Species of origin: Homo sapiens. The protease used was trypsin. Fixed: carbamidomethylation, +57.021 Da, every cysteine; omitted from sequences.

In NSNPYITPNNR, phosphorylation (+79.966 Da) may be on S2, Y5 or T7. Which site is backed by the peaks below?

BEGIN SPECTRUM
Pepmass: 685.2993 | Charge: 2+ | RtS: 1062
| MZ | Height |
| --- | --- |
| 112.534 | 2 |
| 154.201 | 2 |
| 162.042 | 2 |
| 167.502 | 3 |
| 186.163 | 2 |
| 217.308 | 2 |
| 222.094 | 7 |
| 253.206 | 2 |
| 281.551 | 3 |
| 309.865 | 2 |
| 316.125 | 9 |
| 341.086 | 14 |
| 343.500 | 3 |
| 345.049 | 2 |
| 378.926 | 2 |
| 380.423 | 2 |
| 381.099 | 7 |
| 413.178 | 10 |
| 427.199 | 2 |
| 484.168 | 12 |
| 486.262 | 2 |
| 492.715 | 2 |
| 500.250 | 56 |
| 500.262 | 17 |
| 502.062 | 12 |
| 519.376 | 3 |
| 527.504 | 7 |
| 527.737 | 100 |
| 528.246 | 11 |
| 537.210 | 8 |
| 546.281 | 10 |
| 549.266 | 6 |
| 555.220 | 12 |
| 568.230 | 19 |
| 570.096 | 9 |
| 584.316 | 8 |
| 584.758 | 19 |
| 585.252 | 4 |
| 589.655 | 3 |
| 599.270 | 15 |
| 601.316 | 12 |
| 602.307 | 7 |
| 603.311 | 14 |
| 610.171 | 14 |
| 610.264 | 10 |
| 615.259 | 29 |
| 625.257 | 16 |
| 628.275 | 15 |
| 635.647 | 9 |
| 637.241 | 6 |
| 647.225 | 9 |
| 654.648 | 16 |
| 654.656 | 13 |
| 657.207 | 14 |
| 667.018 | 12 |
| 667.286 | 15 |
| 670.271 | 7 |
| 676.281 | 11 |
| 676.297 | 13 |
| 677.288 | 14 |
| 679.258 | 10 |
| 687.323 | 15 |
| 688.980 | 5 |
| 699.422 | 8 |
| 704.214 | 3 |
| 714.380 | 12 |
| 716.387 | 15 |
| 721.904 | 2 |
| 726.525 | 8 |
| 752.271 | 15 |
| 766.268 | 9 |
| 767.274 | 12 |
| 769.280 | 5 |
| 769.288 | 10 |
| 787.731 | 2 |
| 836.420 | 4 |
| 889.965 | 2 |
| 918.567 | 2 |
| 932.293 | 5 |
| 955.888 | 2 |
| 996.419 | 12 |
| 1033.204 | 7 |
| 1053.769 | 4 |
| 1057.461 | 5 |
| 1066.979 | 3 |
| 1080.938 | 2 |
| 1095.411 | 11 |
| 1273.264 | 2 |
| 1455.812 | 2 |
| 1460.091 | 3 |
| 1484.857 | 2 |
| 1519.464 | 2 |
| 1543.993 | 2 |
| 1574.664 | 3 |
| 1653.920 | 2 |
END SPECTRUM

The modification is on Y5: NSNPY[+79.9663]ITPNNR. Putting the modification on Y5 matches y6 at 714.380 and b6 at 769.288; putting it on T7 does not. A fit to b4 at 413.178, y8++ at 527.737 and y9++ at 584.758 is obtained with Y5 and not with S2.

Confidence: 99%
Identified fragments:
- 500.262: y4
- 714.380: y6
- 527.737: y8++
- 584.758: y9++
- 628.275: y10++
- 316.125: b3
- 413.178: b4
- 769.288: b6
- 752.271: b6-NH3
- 676.297: parent-H2O++
- 555.220: internal PY[+79.9663]IT